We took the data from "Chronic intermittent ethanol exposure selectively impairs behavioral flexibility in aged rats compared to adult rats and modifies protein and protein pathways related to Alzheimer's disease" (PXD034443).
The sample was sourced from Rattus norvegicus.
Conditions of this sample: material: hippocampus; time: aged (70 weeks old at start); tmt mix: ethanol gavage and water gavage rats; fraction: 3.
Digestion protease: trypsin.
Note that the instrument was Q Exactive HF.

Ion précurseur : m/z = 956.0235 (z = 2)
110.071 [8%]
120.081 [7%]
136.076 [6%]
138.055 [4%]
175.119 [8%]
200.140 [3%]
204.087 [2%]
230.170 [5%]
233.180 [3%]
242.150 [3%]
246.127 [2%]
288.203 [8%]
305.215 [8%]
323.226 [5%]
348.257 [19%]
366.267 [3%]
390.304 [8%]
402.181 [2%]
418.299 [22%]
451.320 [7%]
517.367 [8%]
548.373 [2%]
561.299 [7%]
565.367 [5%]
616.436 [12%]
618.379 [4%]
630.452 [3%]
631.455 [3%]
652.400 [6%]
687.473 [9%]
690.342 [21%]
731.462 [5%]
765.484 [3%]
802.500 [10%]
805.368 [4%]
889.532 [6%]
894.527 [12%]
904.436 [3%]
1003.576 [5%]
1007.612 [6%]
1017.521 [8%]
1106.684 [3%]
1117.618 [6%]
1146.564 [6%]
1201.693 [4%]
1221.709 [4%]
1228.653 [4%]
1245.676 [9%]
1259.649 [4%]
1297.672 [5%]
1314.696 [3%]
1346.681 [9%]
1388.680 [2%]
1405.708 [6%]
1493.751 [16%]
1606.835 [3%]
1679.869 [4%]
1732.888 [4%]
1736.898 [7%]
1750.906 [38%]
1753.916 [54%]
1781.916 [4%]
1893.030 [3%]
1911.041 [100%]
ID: [+304.2071]-LFSIELVDESGEIR
Confidence: 0.99
Formula: C79[13C]7H140N18[15N]2O28
Calculated monoisotopic mass: 1910.0321 Da
Precursor error: +0.2 ppm
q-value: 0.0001
Source protein: Replication protein A subunit (Rpa1, Q7TP21)
Position in protein: 208-221
Taxon: Rattus norvegicus
Order not shown by the fragments: S10-E12
Peak annotations: 175.12 -> y1, 288.20 -> y2, 561.30 -> y5, 690.34 -> y6, 805.37 -> y7, 904.44 -> y8, 1017.52 -> y9, 1146.56 -> y10, 1259.65 -> y11, 1346.68 -> y12, 1493.75 -> y13, 418.30 -> b1, 565.37 -> b2, 652.40 -> b3, 765.48 -> b4, 894.53 -> b5, 1007.61 -> b6, 1106.68 -> b7, 1221.71 -> b8, 390.30 -> a1, 1911.04 -> prec, 120.08 -> imm(F), 305.22 -> cleaved tag